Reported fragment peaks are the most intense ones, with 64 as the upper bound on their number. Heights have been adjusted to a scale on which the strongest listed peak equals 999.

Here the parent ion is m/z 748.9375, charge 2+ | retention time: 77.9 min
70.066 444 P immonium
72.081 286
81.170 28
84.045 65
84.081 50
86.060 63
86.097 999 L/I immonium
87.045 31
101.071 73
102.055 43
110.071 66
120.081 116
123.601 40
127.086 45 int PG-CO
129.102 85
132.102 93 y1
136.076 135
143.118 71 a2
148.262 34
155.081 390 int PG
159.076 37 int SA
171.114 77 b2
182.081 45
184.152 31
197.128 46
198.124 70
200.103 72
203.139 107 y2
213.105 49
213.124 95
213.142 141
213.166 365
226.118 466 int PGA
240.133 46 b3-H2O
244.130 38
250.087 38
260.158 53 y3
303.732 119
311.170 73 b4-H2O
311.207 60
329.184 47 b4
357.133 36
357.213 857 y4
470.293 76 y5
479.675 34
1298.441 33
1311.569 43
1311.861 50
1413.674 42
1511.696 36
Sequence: GLSALNSGLTLLPGAL, 0.75

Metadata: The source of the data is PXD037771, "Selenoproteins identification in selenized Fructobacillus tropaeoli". Derived from Fructobacillus tropaeoli. Sample details: strain: CRL 2034; material: cell-free extract; medium: MRSf; time: 24 h growth; extract: size-exclusion chromatography selenium peak fraction, trypsin digest. The peptides come from proteins digested with trypsin. MS/MS on Q Exactive HF, fragmentation by HCD.